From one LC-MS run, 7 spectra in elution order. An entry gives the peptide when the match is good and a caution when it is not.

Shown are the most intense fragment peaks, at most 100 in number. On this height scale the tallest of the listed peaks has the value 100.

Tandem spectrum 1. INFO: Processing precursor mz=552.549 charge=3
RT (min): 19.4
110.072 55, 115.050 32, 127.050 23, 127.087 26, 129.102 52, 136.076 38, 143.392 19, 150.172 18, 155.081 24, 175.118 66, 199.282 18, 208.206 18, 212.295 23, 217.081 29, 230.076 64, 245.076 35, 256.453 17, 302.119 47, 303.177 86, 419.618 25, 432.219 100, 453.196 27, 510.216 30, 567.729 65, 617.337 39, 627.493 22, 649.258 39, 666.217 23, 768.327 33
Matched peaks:
- y1+ +R, 175.118
- y2+ +Q, 303.177
- y3+ +E, 432.219
- y5+ +GK, 617.337
- y6+ +C(+47.98), 768.327
- y7++ +H, 453.196
- y8++ +N, 510.216
- y9++ +D, 567.729
- y10++ +Y, 649.258
- b2+ +GG, 115.050
- b3+ +D, 230.076
- DE-CO internal, 217.081
- DE internal, 245.076
- Imm-H, 110.072
- Imm-Y, 136.076
Peptide matches:
#1 GGDEYDNHC(+47.98)GKEQR (prob. 0.90)
PTMs: trioxidation on C9 | Share of listed intensity explained: 68% | Protein's organism: Mus musculus | Order not fixed by the main ion series: G10-K11

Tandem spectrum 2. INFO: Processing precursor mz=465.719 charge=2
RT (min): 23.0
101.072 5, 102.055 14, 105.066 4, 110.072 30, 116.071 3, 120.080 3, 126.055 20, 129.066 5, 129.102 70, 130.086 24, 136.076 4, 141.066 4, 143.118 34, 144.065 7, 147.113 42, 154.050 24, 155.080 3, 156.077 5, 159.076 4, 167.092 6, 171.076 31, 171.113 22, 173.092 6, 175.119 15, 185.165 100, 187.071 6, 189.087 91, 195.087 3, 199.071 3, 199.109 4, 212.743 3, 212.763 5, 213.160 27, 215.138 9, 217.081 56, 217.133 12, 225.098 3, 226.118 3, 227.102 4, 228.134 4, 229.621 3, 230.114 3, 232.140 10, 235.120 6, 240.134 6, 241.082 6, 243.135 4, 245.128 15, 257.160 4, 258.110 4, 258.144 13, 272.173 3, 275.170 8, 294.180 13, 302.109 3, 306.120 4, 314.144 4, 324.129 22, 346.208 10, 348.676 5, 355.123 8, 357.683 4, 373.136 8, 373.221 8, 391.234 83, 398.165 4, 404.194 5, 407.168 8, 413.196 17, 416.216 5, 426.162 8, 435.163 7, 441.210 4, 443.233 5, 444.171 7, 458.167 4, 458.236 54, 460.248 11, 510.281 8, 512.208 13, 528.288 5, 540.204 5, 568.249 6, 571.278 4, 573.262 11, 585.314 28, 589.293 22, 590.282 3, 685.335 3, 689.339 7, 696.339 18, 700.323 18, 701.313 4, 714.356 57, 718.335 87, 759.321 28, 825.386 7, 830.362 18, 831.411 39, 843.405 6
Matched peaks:
- y1+ +K, 147.113
- y2+ +F, 294.180
- y3+ +P, 391.234
- y4+ +H, 528.288
- y5+ +G, 585.314
- y6+ +E, 714.356
- y6++, 357.683
- y7+ +E, 843.405
- b2+ +SE, 217.081
- b5+ +EGH, 540.204
- y1-H2O+, 129.102
- y1-NH3+, 130.086
- y3-H2O+, 373.221
- y4-H2O+, 510.281
- y6-H2O+, 696.339
- y6-H2O++, 348.676
- y7-H2O+, 825.386
- y7-H2O++, 413.196
- b2-H2O+, 199.071
- a2+, 189.087
- a5+, 512.208
- EGH-H2O internal, 306.120
- EGH internal, 324.129
- Imm-E, 102.055
- Imm-H, 110.072
- Imm-F, 120.080
Peptide matches:
#1 SEEGHPFK (prob. 0.85)
PTMs: none | Share of listed intensity explained: 42% | Order not fixed by the main ion series: none

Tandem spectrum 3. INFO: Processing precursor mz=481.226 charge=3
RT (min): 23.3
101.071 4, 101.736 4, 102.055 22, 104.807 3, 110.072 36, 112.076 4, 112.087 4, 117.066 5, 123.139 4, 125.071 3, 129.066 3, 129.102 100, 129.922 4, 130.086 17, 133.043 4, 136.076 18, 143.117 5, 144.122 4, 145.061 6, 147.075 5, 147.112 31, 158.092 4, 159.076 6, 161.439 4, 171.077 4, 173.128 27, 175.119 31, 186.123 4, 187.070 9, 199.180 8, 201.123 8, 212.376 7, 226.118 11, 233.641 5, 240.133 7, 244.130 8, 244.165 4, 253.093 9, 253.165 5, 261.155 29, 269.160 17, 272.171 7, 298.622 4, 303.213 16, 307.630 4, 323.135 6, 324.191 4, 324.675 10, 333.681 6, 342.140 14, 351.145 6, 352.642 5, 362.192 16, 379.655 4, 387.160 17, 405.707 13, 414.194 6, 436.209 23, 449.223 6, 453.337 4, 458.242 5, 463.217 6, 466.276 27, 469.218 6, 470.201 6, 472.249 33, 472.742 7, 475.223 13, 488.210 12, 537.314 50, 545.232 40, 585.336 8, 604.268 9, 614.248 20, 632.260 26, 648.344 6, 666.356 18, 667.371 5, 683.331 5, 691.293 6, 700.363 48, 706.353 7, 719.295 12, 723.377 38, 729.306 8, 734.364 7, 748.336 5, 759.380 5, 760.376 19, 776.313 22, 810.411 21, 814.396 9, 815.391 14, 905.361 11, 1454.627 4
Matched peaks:
- y1+ +R, 175.119
- y2+ +K, 303.213
- y3+ +Y, 466.276
- y3++, 233.641
- y4+ +A, 537.314
- y4++, 269.160
- y5+ +E, 666.356
- y5++, 333.681
- y6+ +G, 723.377
- y6++, 362.192
- y7+ +S, 810.411
- y7++, 405.707
- y8++ +S, 449.223
- b3+ +(+27.99)-RSD, 387.160
- b4+ +T, 488.210
- b5+ +G, 545.232
- b6+ +S, 632.260
- b7+ +S, 719.295
- b8+ +G, 776.313
- b9+ +E, 905.361
- y1-NH3+, 158.092
- y5-H2O+, 648.344
- y5-H2O++, 324.675
- y6-NH3+, 706.353
- y9-NH3++, 469.218
- b4-H2O+, 470.201
- b6-H2O+, 614.248
- b6-H2O++, 307.630
- b7-H2O++, 351.145
- b8-H2O++, 379.655
- a6+, 604.268
- p-H2O+++, 475.223
- GS-CO internal, 117.066
- GS internal, 145.061
- TG internal, 159.076
- GE internal, 187.070
- Imm-E, 102.055
- Imm-R-NH3, 112.087
- Imm-Y, 136.076
Peptide matches:
#1 (+27.99)-RSDTGSSGEAYKR (prob. 0.65)
#2 RS(+27.99)DTGSSGEAYKR (prob. 0.15)
The site of the modification is ambiguous.
Protein's organism: Mus musculus

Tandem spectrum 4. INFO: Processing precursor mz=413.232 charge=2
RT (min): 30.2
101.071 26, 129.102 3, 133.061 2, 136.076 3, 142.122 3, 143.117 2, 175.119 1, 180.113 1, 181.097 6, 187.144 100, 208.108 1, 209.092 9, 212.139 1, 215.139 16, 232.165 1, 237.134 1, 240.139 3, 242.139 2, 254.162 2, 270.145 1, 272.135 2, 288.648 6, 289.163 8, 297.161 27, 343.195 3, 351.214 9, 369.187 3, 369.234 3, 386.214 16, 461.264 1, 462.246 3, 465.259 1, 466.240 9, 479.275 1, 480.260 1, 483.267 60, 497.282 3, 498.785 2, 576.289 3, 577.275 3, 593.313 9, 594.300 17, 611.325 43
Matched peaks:
- y1+ +N, 133.061
- y2+ +R, 289.163
- y3+ +P, 386.214
- y4+ +P, 483.267
- y4++, 242.139
- y5+ +Q, 611.325
- b2+ +TI, 215.139
- b3+ +Q, 343.195
- y2-NH3+, 272.135
- y3-NH3+, 369.187
- y4-H2O+, 465.259
- y4-NH3+, 466.240
- y5-NH3+, 594.300
- a2+, 187.144
- PR internal, 254.162
- PPR internal, 351.214
- QPPR internal, 479.275
- Imm-Q, 101.071
Peptide matches:
#1 TIQPPRN (prob. 0.99)
PTMs: none | Share of listed intensity explained: 77% | Protein's organism: Mus musculus | Order not fixed by the main ion series: T1-I2

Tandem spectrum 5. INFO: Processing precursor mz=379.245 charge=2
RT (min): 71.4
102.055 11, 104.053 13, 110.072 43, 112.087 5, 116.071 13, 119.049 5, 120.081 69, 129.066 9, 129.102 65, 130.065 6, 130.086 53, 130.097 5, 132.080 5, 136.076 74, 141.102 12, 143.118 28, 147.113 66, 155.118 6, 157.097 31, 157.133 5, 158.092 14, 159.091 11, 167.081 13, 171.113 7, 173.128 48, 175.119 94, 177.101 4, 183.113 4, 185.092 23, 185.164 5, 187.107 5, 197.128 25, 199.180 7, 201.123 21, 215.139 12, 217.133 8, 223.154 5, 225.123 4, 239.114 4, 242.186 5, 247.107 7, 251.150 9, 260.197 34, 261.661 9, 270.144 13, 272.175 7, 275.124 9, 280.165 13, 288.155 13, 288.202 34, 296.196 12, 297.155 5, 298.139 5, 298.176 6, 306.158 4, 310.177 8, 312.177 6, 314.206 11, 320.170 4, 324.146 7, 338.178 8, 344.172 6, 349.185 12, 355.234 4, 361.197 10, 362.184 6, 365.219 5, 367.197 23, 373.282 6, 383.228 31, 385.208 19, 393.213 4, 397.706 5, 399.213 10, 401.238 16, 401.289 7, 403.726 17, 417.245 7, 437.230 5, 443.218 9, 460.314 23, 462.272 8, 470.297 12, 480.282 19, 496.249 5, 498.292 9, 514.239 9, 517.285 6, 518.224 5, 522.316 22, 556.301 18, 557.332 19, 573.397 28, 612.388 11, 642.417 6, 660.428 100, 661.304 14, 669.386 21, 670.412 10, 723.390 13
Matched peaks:
- y1+ +K, 147.113
- y2+ +I, 260.197
- y3+ +L, 373.282
- y4+ +S, 460.314
- y5+ +L, 573.397
- y6+ +S, 660.428
- b2+ +PS, 185.092
- b3+ +L, 298.176
- b4+ +S, 385.208
- b5+ +L, 498.292
- y1-H2O+, 129.102
- y1-NH3+, 130.086
- y2-H2O+, 242.186
- y6-H2O+, 642.417
- b2-H2O+, 167.081
- b3-H2O+, 280.165
- b4-H2O+, 367.197
- b5-H2O+, 480.282
- a2+, 157.097
- a5+, 470.297
- SLS-H2O internal, 270.144
- SLS internal, 288.155
- LSL-H2O internal, 296.196
- LSL internal, 314.206
- SLSL internal, 401.238
Peptide matches:
#1 PSLSLIK (prob. 0.99)
PTMs: none | Share of listed intensity explained: 38% | Protein's organism: Mus musculus | Order not fixed by the main ion series: none

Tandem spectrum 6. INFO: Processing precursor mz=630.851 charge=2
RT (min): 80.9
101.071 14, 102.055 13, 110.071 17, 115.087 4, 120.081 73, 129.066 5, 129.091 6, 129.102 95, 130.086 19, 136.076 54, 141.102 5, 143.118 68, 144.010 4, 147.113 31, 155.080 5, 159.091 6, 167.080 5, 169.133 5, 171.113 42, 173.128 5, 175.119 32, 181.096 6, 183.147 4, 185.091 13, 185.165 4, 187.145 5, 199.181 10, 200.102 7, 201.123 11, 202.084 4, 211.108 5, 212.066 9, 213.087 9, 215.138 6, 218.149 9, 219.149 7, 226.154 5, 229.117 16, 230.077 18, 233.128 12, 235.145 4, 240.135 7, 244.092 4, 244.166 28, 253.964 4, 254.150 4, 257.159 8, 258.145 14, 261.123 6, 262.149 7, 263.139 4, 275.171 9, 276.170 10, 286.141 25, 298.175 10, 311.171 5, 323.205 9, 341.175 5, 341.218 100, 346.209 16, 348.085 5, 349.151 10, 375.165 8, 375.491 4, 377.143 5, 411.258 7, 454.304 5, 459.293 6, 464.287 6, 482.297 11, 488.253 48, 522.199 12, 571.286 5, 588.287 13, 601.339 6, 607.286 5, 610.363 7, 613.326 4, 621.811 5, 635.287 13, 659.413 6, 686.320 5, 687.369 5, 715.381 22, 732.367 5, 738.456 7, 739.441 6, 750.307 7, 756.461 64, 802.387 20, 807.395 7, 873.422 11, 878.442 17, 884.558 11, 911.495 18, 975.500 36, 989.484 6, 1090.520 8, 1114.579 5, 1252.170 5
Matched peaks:
- y1+ +K, 147.113
- y2+ +Q, 275.171
- y3+ +A, 346.209
- y4+ +L, 459.293
- y6+ +SL, 659.413
- y7+ +P, 756.461
- y8+ +K, 884.558
- b2+ +(+27.99)-SN, 230.077
- b3+ +F, 377.143
- b10+, 1114.579
- y1-H2O+, 129.102
- y1-NH3+, 130.086
- y2-H2O+, 257.159
- y2-NH3+, 258.145
- y7-H2O+, 738.456
- y7-NH3+, 739.441
- b2-H2O+, 212.066
- a2+, 202.084
- a3+, 349.151
- PSL internal, 298.175
- PSLL internal, 411.258
- PSLLA internal, 482.297
- Imm-Q, 101.071
- Imm-F, 120.081
Peptide matches:
#1 (+27.99)-SNFKPSLLAQK (prob. 0.85)
PTMs: formylation on the N-terminus | Share of listed intensity explained: 33% | Protein's organism: Mus musculus | Order not fixed by the main ion series: S1-N2, S6-L7

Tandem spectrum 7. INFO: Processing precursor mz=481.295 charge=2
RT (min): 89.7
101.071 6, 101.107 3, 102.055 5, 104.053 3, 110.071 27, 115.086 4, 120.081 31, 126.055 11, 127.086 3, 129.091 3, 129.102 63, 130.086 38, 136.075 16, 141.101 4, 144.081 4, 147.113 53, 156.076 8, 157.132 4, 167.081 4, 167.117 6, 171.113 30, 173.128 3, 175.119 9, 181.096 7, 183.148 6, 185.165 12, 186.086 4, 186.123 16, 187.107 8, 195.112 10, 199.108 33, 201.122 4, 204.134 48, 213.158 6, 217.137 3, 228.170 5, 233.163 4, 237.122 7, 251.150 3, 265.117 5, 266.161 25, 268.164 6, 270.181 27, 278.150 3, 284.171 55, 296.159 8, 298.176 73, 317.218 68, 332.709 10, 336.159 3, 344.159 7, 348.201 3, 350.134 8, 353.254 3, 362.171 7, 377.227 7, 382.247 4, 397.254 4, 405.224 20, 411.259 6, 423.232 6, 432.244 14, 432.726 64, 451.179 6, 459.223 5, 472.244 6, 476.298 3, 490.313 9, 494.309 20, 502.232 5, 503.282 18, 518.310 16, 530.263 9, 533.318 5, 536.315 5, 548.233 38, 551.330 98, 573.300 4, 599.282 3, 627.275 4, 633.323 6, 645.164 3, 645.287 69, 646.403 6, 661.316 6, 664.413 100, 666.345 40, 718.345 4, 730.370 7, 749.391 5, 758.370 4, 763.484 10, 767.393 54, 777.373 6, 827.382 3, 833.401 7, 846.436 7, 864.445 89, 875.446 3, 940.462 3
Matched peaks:
- y1+ +K, 147.113
- y2+ +H, 284.171
- y3+ +I, 397.254
- y4+ +P, 494.309
- y5+ +G, 551.330
- y6+ +L, 664.413
- y6++, 332.709
- y7+ +V, 763.484
- y7++, 382.247
- b2+ +(+27.99)-GL, 199.108
- b3+ +V, 298.176
- b4+ +L, 411.259
- y1-H2O+, 129.102
- y1-NH3+, 130.086
- y2-H2O+, 266.161
- y4-H2O+, 476.298
- b2-H2O+, 181.096
- a2+, 171.113
- a3+, 270.181
- LGP internal, 268.164
- PIH internal, 348.201
- GPIH internal, 405.224
- Imm-K, 101.107
- Imm-H, 110.071
Peptide matches:
#1 (+27.99)-GLVLGPIHK (prob. 0.85)
PTMs: formylation on the N-terminus | Share of listed intensity explained: 44% | Protein's organism: Mus musculus | Order not fixed by the main ion series: G1-L2

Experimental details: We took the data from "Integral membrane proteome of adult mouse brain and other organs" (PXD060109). Source organism: Mus musculus. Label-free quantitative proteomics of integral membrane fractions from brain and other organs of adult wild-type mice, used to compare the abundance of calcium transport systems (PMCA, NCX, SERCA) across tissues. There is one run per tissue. Sample details: genotype: wild type; material: spleen; extract: integral membrane fraction (carbonate-extracted); time: adult. For digestion, trypsin was used.